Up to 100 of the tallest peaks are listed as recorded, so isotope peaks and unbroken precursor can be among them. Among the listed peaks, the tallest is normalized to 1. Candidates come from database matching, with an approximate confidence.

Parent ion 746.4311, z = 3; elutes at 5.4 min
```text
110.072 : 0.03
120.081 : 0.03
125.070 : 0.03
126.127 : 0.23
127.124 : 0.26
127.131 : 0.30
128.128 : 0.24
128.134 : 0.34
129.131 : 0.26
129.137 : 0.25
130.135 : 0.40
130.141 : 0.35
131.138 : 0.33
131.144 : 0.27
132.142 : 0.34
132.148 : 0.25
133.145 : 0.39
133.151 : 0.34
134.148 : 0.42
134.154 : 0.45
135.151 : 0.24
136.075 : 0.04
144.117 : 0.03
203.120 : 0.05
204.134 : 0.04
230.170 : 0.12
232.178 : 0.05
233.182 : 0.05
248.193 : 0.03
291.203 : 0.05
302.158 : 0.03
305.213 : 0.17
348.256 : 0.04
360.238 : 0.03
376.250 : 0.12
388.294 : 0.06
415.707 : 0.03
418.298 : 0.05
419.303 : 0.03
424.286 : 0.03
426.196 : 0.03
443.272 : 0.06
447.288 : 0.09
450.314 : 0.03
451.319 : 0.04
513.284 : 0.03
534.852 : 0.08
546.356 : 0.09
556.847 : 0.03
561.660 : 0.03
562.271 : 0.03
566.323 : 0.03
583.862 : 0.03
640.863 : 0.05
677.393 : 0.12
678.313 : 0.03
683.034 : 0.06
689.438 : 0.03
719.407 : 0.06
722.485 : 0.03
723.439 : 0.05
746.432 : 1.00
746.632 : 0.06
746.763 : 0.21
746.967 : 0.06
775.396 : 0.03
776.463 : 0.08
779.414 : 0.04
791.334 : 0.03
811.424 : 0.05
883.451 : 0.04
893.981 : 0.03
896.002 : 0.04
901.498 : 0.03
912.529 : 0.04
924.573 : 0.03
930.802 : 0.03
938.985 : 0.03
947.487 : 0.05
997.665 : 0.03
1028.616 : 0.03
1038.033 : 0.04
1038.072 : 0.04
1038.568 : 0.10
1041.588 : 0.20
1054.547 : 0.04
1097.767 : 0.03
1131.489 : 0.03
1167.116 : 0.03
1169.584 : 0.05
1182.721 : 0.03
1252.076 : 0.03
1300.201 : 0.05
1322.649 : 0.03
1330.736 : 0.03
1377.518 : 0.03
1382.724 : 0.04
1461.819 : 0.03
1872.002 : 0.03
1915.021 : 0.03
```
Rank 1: (+304.21)-AAVMVYDDANK(+304.21)K(+304.21)
Chance of being right: 0.99
Close rivals: none in contention
PTMs: a TMTpro tag on the N-terminus, a TMTpro tag on K11 and a TMTpro tag on K12
Theoretical neutral mass: 2236.2707 Da
Mass error: +0.3 ppm
Matched intensity: 75%
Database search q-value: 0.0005
Protein's organism: Homo sapiens
Neutral mass: 2236.271 Da
Residues whose order the peaks leave open: Y6-D7, N10-K11
What each peak is:
y1 +K(+304.21)	451.32
y3 +NK(+304.21)	997.67
y4++ +A	534.85
y7 +YDD	1461.82
y10++ +VMV	896.00
b1 +(+304.21)-A	376.25
b2 +A	447.29
b3 +V	546.36
b4 +M	677.39
b5 +V	776.46
b7 +YD	1054.55
b8 +D	1169.58
b11++ +ANK(+304.21)	893.98
y5-NH3++	583.86
a1	348.26
precursor+++	746.43
immonium Y	136.08
intact tag	305.21
reporter	126.13
reporter	127.12
reporter	127.13
reporter	128.13
reporter	128.13
reporter	129.13
reporter	129.14
reporter	130.14
reporter	130.14
reporter	131.14
reporter	131.14
reporter	132.14
reporter	132.15
reporter	133.15
reporter	133.15
reporter	134.15
reporter	134.15
reporter	135.15
precursor+++ M+1	746.76

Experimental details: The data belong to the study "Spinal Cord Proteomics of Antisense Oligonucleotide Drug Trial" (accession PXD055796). The sample analysed here came from Homo sapiens. Digest: trypsin. Fragment spectra were generated by HCD and measured on Orbitrap Astral.